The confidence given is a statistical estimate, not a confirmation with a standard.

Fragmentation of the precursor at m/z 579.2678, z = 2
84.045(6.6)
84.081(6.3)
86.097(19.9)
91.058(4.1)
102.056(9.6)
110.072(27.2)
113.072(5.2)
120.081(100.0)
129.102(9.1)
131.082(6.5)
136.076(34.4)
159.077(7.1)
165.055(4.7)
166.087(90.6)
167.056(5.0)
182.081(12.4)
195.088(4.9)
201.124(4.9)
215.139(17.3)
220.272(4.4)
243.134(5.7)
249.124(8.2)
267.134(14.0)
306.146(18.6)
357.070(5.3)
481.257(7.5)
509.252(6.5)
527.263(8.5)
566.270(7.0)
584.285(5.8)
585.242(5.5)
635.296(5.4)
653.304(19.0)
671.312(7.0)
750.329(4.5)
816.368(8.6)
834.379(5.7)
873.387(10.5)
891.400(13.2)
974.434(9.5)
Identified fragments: y1 +F (166.09); y2 +T (267.13); b2 +EL (243.13); b4 +FH (527.26); b5 +G (584.29); b6 +S (671.31); b7 +Y (834.38); b8 +G (891.40); y2-18 (249.12); y3-18 (306.15); y7-18 (750.33); b4-18 (509.25); b5-18 (566.27); b6-18 (653.30); b7-18 (816.37); b8-18 (873.39); b9-18 (974.43); a1 (102.06); a2 (215.14); int(GT-28) (131.08); int(GT) (159.08); int(HG) (195.09); immonium E-18 (84.05); immonium L/I (86.10); immonium H (110.07); immonium F (120.08); immonium Y (136.08)
ID: ELFHGSYGTF 99%
Modified residues: none; Elemental formula: C55H72N12O16; Theoretical neutral mass: 1156.5189 Da; Mass error: +1.8 ppm; Stretches of unproven order: E1-L2, F3-H4

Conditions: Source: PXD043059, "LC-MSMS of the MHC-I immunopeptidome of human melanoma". Species sampled: Homo sapiens. The sample: extract: MHC class I immunoprecipitated peptides. Digestion protocol: none (no protease). Run on orbitrap.